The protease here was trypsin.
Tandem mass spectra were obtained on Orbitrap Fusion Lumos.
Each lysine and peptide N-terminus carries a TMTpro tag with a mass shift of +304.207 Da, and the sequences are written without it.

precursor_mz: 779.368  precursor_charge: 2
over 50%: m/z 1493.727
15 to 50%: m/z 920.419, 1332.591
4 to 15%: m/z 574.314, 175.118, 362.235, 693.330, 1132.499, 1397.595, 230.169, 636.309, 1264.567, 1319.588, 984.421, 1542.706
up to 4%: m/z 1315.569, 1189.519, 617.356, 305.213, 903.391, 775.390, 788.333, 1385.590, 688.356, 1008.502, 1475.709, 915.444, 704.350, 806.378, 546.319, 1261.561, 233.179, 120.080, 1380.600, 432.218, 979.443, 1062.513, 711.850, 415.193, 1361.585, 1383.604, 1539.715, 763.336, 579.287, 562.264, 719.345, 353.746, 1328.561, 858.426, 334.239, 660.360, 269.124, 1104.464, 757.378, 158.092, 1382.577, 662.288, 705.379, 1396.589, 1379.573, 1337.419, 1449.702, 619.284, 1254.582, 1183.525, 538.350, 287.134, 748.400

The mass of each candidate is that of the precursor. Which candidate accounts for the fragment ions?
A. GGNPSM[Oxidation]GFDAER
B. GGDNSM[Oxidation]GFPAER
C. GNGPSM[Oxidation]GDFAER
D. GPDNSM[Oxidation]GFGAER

Select D (GPDNSM[Oxidation]GFGAER). Matching b and y ions: 5 for A, 5 for B, 5 for C and 13 for D.

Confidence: secure
Marked peaks:
920.419: y9-CH4SO+
574.314: b3+
175.118: y1+
362.235: b1+
1132.499: y11-CH4SO+
636.309: y6+
984.421: y9+
305.213: tag ion
775.390: b5+
688.356: b4+
915.444: b7-CH4SO+
806.378: y8-CH4SO+
546.319: a3+
120.080: immonium F
432.218: y4+
979.443: b7+
1062.513: b8-CH4SO+
415.193: y4-NH3+
1383.604: b11+
579.287: y5+
562.264: y5-NH3+
719.345: y7-CH4SO+
858.426: b6-CH4SO+
334.239: a1+
660.360: a4+
757.378: b5-H2O+
158.092: y1-NH3+
619.284: y6-NH3+
1254.582: b10+
1183.525: b9+
287.134: y2-NH3+